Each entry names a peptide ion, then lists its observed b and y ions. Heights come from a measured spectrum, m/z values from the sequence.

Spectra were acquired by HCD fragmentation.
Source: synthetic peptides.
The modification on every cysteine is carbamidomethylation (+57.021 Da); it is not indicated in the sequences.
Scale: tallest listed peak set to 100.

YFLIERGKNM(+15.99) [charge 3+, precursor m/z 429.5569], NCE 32
166.053 | 73 y1
280.096 | 19 y2
311.139 | 12 b2
375.682 | 12 y6^2+
432.224 | 46 y7^2+
465.213 | 8 y4
488.766 | 100 y8^2+
562.300 | 42 y9^2+
621.314 | 15 y5
750.356 | 35 y6
863.440 | 50 y7
976.524 | 8 y8

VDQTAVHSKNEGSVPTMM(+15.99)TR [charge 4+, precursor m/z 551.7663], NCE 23
215.103 | 12 b2
343.161 | 4 b3
376.675 | 100 y6^2+
423.202 | 5 y3
426.209 | 4 y7^2+
444.209 | 2 b4
451.885 | 4 b13^3+
484.907 | 11 b14^3+
515.246 | 4 b5
554.242 | 9 y4
605.297 | 2 b11^2+
614.314 | 2 b6
655.290 | 12 y5
663.988 | 7 y18^3+
677.323 | 27 b13^2+
702.330 | 18 y19^3+
726.857 | 38 b14^2+
751.373 | 2 b7
752.343 | 57 y6

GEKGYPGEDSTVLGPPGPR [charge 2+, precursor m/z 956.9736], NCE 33
187.071 | 2 b2
315.166 | 2 b3
372.188 | 11 b4
523.299 | 5 y5
535.251 | 19 b5
580.320 | 10 y6
632.304 | 2 b6
689.852 | 4 y14^2+
693.404 | 5 y7
771.383 | 2 y15^2+
792.473 | 2 y8
863.942 | 9 y17^2+
893.520 | 2 y9
980.552 | 14 y10
1095.579 | 8 y11
1224.622 | 4 y12
1281.643 | 9 y13
1378.696 | 100 y14
1541.759 | 4 y15
1598.781 | 14 y16

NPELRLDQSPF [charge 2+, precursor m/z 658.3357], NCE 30
166.086 | 1 y1
212.103 | 6 b2
263.139 | 100 y2
341.146 | 4 b3
350.171 | 13 y3
483.754 | 3 b8^2+
527.270 | 4 b9^2+
601.314 | 5 y10^2+
610.331 | 3 b5
723.415 | 2 b6
838.442 | 9 b7
862.442 | 5 y7
966.500 | 11 b8
975.526 | 7 y8
1053.532 | 35 b9
1104.568 | 4 y9

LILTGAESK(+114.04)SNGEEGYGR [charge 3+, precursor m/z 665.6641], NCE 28
175.119 | 3 y1
227.175 | 79 b2
232.140 | 17 y2
340.259 | 10 b3
395.204 | 4 y3
441.307 | 6 b4
452.225 | 26 y4
581.268 | 21 y5
605.776 | 4 y10^2+
649.292 | 17 y11^2+
707.862 | 15 b13^2+
710.310 | 6 y6
713.813 | 7 y12^2+
749.332 | 13 y13^2+
767.332 | 28 y7
777.843 | 43 y14^2+
828.366 | 73 y15^2+
881.375 | 20 y8
884.908 | 100 y16^2+
968.407 | 54 y9
1210.545 | 9 y10
1297.577 | 16 y11
1414.717 | 20 b13
1426.619 | 3 y12

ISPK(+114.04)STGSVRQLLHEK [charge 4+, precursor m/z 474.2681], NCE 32
147.113 | 16 y1
201.123 | 34 b2
207.111 | 2 y3^2+
270.661 | 2 b4^2+
276.155 | 12 y2
413.214 | 12 y3
526.298 | 5 y4
532.965 | 2 y13^3+
540.314 | 7 b4
555.325 | 7 y9^2+
564.312 | 2 b10^2+
565.316 | 100 y14^3+
583.836 | 32 y10^2+
594.327 | 22 y15^3+
627.346 | 4 b5
628.341 | 2 b11^2+
634.359 | 18 y11^2+
677.875 | 42 y12^2+
798.944 | 11 y13^2+

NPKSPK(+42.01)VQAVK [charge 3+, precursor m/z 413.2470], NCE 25
147.113 | 23 y1
223.142 | 6 y4^2+
246.181 | 10 y2
272.676 | 8 y5^2+
317.218 | 24 y3
340.198 | 5 b3
347.698 | 22 b6^2+
397.232 | 4 b7^2+
406.255 | 16 y7^2+
427.230 | 7 b4
445.277 | 49 y4
449.771 | 28 y8^2+
461.261 | 1 b8^2+
496.780 | 4 b9^2+
513.819 | 17 y9^2+
524.283 | 12 b5
544.345 | 89 y5
562.345 | 100 y10^2+
694.388 | 14 b6
714.451 | 7 y6
793.457 | 4 b7
811.504 | 13 y7
898.536 | 18 y8

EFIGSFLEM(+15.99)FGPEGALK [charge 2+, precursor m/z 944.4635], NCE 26
147.113 | 28 y1
260.197 | 28 y2
277.118 | 100 b2
331.234 | 10 y3
388.255 | 31 y4
390.202 | 17 b3
447.224 | 11 b4
534.256 | 19 b5
547.763 | 2 y10^2+
604.305 | 4 y11^2+
614.351 | 48 y6
671.372 | 88 y7
677.839 | 10 y12^2+
681.324 | 24 b6
721.355 | 6 y13^2+
749.866 | 16 y14^2+
794.408 | 18 b7
806.408 | 53 y15^2+
818.441 | 54 y8
879.942 | 2 y16^2+
923.451 | 13 b8
965.476 | 55 y9
1070.486 | 9 b9
1094.519 | 90 y10
1207.603 | 68 y11
1217.555 | 8 b10
1274.576 | 5 b11
1354.671 | 37 y12
1441.703 | 21 y13
1498.725 | 44 y14
1611.809 | 7 y15

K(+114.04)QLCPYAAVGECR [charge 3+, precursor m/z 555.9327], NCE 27
175.119 | 3 y1
310.645 | 7 y5^2+
322.663 | 3 b4^2+
335.150 | 11 y2
346.163 | 2 y6^2+
371.189 | 8 b5^2+
381.682 | 1 y7^2+
452.721 | 10 b6^2+
464.192 | 7 y3
484.288 | 4 b3
488.239 | 20 b7^2+
511.740 | 4 y9^2+
521.214 | 100 y4
523.758 | 10 b8^2+
620.282 | 52 y5
644.318 | 40 b4
691.319 | 60 y6
741.371 | 6 b5
762.356 | 51 y7
904.435 | 12 b6
925.420 | 4 y8
975.472 | 10 b7
1022.472 | 4 y9
1046.509 | 20 b8

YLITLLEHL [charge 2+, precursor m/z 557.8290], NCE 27
269.161 | 14 y2
277.155 | 71 b2
390.239 | 8 b3
398.203 | 7 y3
419.755 | 5 y7^2+
491.286 | 5 b4
492.282 | 2 b8^2+
511.287 | 14 y4
604.370 | 1 b5
624.372 | 17 y5
725.419 | 70 y6
838.503 | 100 y7
951.587 | 10 y8